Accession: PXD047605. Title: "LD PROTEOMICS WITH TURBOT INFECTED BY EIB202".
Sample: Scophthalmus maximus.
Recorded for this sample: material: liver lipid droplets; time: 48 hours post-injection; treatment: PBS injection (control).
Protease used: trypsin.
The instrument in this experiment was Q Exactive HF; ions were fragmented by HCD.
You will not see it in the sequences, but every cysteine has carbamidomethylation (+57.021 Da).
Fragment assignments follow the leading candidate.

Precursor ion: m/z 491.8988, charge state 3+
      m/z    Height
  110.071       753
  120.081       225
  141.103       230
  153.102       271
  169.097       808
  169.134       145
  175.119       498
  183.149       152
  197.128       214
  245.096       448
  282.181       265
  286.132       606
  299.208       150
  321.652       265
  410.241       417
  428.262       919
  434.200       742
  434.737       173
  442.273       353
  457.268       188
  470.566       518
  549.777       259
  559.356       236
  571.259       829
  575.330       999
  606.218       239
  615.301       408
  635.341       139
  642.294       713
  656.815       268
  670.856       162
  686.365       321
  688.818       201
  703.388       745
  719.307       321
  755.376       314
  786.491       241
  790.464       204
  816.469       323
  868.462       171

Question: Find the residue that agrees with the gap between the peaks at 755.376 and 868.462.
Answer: Gap of 113.086 observed, consistent with residue mass 113.084 for leucine or isoleucine (L/I).

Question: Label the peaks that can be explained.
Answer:
| m/z | ion |
|---|---|
| 175.119 | y1 +R |
| 434.200 | y4 +GSD |
| 571.259 | y5 +H |
| 286.132 | y5(2+) |
| 642.294 | y6 +A |
| 321.652 | y6(2+) |
| 755.376 | y7 +L |
| 868.462 | y8 +L |
| 434.737 | y8(2+) |
| 549.777 | y10(2+) +TE |
| 615.301 | y11(2+) +M |
| 688.818 | y12(2+) +M(ox) |
| 245.096 | b2 +PM(ox) |
| 606.218 | b5 +MTE |
| 719.307 | b6 +L |
| 656.815 | y12-CH4SO(2+) |
| 470.566 | parent-CH4SO(3+) |
| 457.268 | int(TELL) |
| 110.071 | imm(H) |

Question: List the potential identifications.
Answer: PM(ox)MTELLAHGSDR - 98%

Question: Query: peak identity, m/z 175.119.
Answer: The signal at m/z 175.119 corresponds to y1, namely the last residue (R), charge 1+.

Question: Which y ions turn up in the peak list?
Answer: y1, y4, y5, y6, y7, y8, y10, y11 and y12.